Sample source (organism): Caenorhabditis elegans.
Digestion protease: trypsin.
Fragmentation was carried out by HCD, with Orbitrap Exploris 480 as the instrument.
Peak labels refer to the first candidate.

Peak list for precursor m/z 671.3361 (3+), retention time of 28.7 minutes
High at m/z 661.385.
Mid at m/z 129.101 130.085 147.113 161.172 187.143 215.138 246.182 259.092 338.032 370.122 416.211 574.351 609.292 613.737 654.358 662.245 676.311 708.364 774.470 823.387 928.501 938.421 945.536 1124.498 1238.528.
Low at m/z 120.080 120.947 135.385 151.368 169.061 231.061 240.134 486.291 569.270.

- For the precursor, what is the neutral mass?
  Subtract 1.00728 from the m/z and multiply the result by 3: 2010.986 Da.

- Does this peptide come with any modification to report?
  None.

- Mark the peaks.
  147.11 is y1 +K, 246.18 is y2 +V, 574.35 is y5 +TNI, 661.39 is y6 +S, 774.47 is y7 +I, 945.54 is y9 +GN, 215.14 is b2 +LT, 609.29 is b5 +HQE, 708.36 is b6 +V, 823.39 is b7 +D, 938.42 is b8 +D, 1124.50 is b10 +EG, 1238.53 is b11 +N, 676.31 is b12^2 +I, 129.10 is y1-H2O, 130.09 is y1-NH3, 928.50 is y9-NH3, 187.14 is a2, 231.06 is int DD, 416.21 is int NIST

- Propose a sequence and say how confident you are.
  1) LTHQEVDDEGNISTNIVK (0.99)